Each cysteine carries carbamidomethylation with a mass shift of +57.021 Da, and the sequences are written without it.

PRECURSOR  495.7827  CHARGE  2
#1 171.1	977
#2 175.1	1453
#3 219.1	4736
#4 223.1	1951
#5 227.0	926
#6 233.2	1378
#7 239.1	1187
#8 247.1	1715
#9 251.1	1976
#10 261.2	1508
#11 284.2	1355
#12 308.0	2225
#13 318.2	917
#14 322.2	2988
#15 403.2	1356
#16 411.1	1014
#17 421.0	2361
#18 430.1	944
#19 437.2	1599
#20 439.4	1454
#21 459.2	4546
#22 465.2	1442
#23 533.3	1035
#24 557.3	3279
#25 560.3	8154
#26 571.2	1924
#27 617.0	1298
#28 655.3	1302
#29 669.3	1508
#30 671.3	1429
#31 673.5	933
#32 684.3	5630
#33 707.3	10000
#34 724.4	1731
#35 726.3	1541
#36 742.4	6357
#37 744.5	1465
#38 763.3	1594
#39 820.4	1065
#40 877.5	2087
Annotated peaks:
b2 171.1
y1 175.1
b3 284.2
y2 322.2
a4 403.2
y7(2+) 439.4
y3 459.2
y4 560.3
b6 669.3
y5 707.3
y6 820.4
y7 877.5
Shortlist:
1) IGIFTHFR: 99%
Modifications: none
Molecular formula: C48H71N13O10
Precursor mass error: +6.2 ppm
Matched intensity: 40%
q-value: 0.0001
Species: Leishmania donovani
Observed mass: 989.551 Da
Residues whose order the peaks leave open: none

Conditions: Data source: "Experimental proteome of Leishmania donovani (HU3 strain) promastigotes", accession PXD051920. The sample was sourced from Leishmania donovani. Sample conditions: strain: HU3; material: promastigote cells; time: mid-logarithmic growth phase; medium: RPMI with 10% fetal bovine serum and hemin. Proteins were digested with trypsin. The spectra were recorded on LTQ Orbitrap Velos. Fragment m/z values are accurate only to about 0.5.